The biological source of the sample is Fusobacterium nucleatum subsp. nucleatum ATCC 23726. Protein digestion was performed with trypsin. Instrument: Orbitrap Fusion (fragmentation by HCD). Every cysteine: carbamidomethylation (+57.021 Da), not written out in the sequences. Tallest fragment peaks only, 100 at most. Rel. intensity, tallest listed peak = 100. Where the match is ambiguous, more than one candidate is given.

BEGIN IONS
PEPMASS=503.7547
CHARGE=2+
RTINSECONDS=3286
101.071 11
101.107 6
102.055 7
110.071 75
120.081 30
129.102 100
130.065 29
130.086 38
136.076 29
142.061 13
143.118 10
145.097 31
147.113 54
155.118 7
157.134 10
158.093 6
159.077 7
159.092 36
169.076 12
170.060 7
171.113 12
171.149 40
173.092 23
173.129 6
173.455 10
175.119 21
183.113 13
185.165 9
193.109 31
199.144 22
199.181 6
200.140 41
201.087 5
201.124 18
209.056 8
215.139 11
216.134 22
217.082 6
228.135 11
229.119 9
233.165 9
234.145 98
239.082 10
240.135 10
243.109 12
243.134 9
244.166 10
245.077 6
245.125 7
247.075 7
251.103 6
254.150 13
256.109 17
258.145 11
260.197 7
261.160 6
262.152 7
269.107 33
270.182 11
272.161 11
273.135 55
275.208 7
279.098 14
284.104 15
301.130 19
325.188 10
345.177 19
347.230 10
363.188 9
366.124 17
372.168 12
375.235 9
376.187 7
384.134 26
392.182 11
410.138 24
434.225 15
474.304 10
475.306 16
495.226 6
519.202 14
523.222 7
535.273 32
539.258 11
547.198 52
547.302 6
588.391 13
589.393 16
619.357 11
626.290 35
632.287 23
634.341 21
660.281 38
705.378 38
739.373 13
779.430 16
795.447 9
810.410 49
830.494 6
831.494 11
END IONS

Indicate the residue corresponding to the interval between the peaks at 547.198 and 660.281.
The residue mass of leucine or isoleucine (L/I) is 113.084, which matches the gap of 113.083.

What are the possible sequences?
HMDYLISK - highly likely, 95%

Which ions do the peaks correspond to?
immonium K 101.107
immonium H 110.071
y1-H2O 129.102
y1-NH3 130.086
immonium Y 136.076
y1 147.113
y2-H2O 216.134
y2 234.145
b2 269.107
y3 347.230
b3-H2O 366.124
b3 384.134
internal-DYL 392.182
internal-MDY 410.138
a4 519.202
internal-MDYL 523.222
b4 547.198
a5 632.287
b5 660.281
Another precursor seems to contribute: NWAVTAESK (2+, m/z 503.25): b2 301.130, y3 363.188, b3 372.168, y4 434.225, y5 535.273, y6 634.341, y7 705.378